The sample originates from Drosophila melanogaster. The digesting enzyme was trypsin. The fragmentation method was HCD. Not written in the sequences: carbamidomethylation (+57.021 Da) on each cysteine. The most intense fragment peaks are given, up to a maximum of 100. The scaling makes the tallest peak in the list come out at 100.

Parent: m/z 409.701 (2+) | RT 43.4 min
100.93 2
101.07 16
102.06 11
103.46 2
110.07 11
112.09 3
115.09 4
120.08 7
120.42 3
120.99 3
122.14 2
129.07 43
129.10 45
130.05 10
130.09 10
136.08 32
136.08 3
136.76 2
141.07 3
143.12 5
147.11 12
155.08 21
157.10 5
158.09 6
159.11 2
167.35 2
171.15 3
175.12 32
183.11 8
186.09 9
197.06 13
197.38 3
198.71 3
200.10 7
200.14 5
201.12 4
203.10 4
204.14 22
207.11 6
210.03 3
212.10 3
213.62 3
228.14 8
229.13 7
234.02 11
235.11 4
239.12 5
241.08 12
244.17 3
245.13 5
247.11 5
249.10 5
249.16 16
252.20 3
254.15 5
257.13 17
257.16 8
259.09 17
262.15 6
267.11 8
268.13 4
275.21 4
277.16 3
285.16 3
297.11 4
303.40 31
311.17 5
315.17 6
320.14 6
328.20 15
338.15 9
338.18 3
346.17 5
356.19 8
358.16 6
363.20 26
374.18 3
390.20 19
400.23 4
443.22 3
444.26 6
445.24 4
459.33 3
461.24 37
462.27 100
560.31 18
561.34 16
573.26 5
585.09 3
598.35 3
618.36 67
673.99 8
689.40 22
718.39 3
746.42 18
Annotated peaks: 147.11 is y(1), 204.14 is y(2), 390.20 is y(4), 461.24 is y(5), 560.31 is y(6), 130.05 is b(1), 259.09 is b(2), 358.16 is b(3), 129.10 is y(1)-H2O, 130.09 is y(1)-NH3, 315.17 is y(3)-H2O, 443.22 is y(5)-H2O, 241.08 is b(2)-H2O, 102.06 is a(1)
Candidates:
- (+27.99)-TEVAGEGK 90%
PTMs: formylation on the N-terminus
Intensity explained: 22%
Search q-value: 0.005
Protein's organism: Drosophila melanogaster